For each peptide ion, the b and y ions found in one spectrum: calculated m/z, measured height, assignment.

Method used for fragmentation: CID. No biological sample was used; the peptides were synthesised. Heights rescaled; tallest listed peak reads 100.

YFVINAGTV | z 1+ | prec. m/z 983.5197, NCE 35
> [311.139]=3 "b2+"
> [410.207]=6 "b3+"
> [461.235]=16 "y5+"
> [523.292]=5 "b4+"
> [574.320]=17 "y6+"
> [637.334]=20 "b5+"
> [673.388]=9 "y7+"
> [708.372]=61 "b6+"
> [765.393]=21 "b7+"
> [820.456]=4 "y8+"
> [866.441]=100 "b8+"

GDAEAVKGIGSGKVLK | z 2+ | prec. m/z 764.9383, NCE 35
> [244.093]=2 "b3+"
> [260.197]=4 "y2+"
> [359.265]=6 "y3+"
> [373.135]=3 "b4+"
> [444.173]=13 "b5+"
> [487.360]=2 "y4+"
> [493.821]=5 "y10++"
> [543.241]=26 "b6+"
> [544.382]=8 "y5+"
> [578.874]=14 "y12++"
> [585.809]=3 "b13++"
> [631.414]=7 "y6+"
> [635.344]=18 "b14++"
> [643.396]=8 "y13++"
> [671.336]=6 "b7+"
> [678.914]=96 "y14++"
> [688.435]=36 "y7+"
> [691.886]=38 "b15++"
> [728.357]=14 "b8+"
> [736.428]=7 "y15++"
> [801.519]=10 "y8+"
> [841.441]=29 "b9+"
> [858.541]=100 "y9+"
> [898.463]=5 "b10+"
> [985.495]=4 "b11+"
> [986.636]=56 "y10+"
> [1042.516]=3 "b12+"
> [1085.704]=16 "y11+"
> [1156.741]=9 "y12+"
> [1170.611]=13 "b13+"
> [1269.680]=10 "b14+"
> [1285.784]=1 "y13+"
> [1382.764]=7 "b15+"

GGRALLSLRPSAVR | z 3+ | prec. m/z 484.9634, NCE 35
> [173.116]=4 "y3++"
> [175.119]=25 "y1+"
> [228.140]=1 "b5++"
> [265.158]=10 "y5++"
> [271.151]=12 "b3+"
> [274.187]=1 "y2+"
> [284.682]=6 "b6++"
> [328.198]=3 "b7++"
> [342.188]=2 "b4+"
> [343.209]=3 "y6++"
> [345.224]=3 "y3+"
> [384.740]=2 "b8++"
> [399.751]=10 "y7++"
> [432.257]=10 "y4+"
> [443.267]=22 "y8++"
> [455.272]=13 "b5+"
> [462.791]=43 "b9++"
> [499.809]=26 "y9++"
> [511.317]=4 "b10++"
> [529.309]=95 "y5+"
> [554.833]=4 "b11++"
> [556.351]=35 "y10++"
> [568.357]=19 "b6+"
> [590.352]=58 "b12++"
> [591.870]=55 "y11++"
> [639.886]=100 "b13++"
> [655.389]=17 "b7+"
> [669.920]=6 "y12++"
> [685.410]=12 "y6+"
> [698.431]=3 "y13++"
> [768.473]=9 "b8+"
> [798.494]=3 "y7+"

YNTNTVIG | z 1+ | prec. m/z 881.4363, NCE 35
> [379.161]=4 "b3+"
> [493.204]=5 "b4+"
> [594.252]=11 "b5+"
> [604.330]=4 "y6+"
> [693.320]=83 "b6+"
> [718.373]=1 "y7+"
> [806.404]=100 "b7+"

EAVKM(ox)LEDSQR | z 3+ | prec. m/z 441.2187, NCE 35
> [175.119]=3 "y1+"
> [195.608]=1 "y3++"
> [253.122]=12 "y4++"
> [303.178]=6 "y2+"
> [317.643]=4 "y5++"
> [390.210]=15 "y3+"
> [409.210]=1 "b7++"
> [447.703]=3 "y7++"
> [505.237]=100 "y4+"
> [511.750]=42 "y8++"
> [561.285]=6 "y9++"
> [634.279]=19 "y5+"

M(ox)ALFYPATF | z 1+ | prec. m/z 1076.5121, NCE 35
> [332.164]=6 "b3+"
> [435.224]=54 "y4+"
> [479.232]=13 "b4+"
> [598.287]=49 "y5+"
> [642.296]=100 "b5+"
> [739.348]=5 "b6+"
> [745.356]=15 "y6+"
> [810.385]=23 "b7+"
> [858.440]=6 "y7+"
> [911.433]=73 "b8+"
> [929.477]=5 "y8+"

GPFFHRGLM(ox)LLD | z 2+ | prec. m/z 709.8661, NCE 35
> [302.150]=2 "b3+"
> [360.213]=1 "y3+"
> [449.218]=2 "b4+"
> [456.746]=1 "b8++"
> [485.761]=1 "y8++"
> [507.248]=2 "y4+"
> [530.263]=27 "b9++"
> [559.295]=3 "y9++"
> [586.277]=4 "b5+"
> [586.805]=63 "b10++"
> [620.332]=2 "y5+"
> [632.829]=2 "y10++"
> [643.347]=100 "b11++"
> [681.355]=5 "y11++"
> [742.378]=5 "b6+"
> [833.455]=7 "y7+"
> [912.484]=9 "b8+"
> [970.514]=11 "y8+"
> [1059.519]=3 "b9+"
> [1117.582]=4 "y9+"
> [1264.651]=1 "y10+"

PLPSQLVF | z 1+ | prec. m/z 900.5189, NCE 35
> [395.229]=3 "b4+"
> [506.297]=4 "y4+"
> [523.287]=10 "b5+"
> [593.329]=3 "y5+"
> [636.372]=47 "b6+"
> [690.382]=72 "y6+"
> [735.440]=100 "b7+"
> [803.466]=3 "y7+"